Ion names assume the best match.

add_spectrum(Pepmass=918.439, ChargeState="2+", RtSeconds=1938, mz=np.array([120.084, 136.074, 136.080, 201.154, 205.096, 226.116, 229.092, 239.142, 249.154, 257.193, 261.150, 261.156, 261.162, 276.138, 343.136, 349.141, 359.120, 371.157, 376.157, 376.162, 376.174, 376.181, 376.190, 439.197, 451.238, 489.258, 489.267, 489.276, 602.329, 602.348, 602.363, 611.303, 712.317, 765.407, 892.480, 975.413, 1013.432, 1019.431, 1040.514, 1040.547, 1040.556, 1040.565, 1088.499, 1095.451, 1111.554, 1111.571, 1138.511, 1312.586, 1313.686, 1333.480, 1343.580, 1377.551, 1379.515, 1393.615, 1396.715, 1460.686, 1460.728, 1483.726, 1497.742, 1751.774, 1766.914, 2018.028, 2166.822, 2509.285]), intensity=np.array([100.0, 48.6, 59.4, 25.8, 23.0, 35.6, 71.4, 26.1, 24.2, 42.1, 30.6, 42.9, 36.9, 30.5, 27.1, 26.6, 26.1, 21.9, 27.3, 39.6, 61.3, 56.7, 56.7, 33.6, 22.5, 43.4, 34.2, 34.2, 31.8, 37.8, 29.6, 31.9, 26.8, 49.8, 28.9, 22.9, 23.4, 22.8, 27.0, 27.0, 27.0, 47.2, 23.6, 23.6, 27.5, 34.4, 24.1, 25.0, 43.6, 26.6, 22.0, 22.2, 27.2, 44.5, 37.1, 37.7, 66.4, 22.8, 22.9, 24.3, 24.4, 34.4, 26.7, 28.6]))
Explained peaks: 136.074 [immonium Y], 229.092 [b3], 261.156 [y2], 376.162 [b4], 376.181 [y3], 439.197 [int(FQY)], 489.267 [y4], 602.348 [y5], 765.407 [y6], 1040.547 [y8], 1111.571 [y9], 1313.686 [y11], 1396.715 [y12-CH4SO], 1460.686 [b13], 1460.728 [y12]
Proposed sequence: NGGFM[Oxidation]TTAFQYIIDNK, 99%
PTMs: oxidation on M5 | Molecular formula: C82H122N20O26S | Calculated monoisotopic mass: 1834.8560 Da | Share of listed intensity explained: 30% | Protein: Cathepsin S (CTSS, P25774) | Residues: 181-196 | Taxon: Homo sapiens | Precursor neutral mass: 1834.863 Da | Order not shown by the fragments: N1-G3, F9-Q10, N15-K16

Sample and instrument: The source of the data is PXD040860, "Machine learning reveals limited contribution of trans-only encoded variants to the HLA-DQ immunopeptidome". In terms of species, the sample is from Homo sapiens. Conditions of this sample: run type: fraction series; strain: IHW09013; material: HLA-homozygous B lymphoblastoid cells; medium: RPMI with 15% fetal bovine serum and sodium pyruvate; extract: HLA-DQ-bound peptides (SPVL3 antibody affinity eluate); fraction: RP-HPLC fraction 27. Note that the peptides were measured with no protease digestion. MS used: TripleTOF 5600.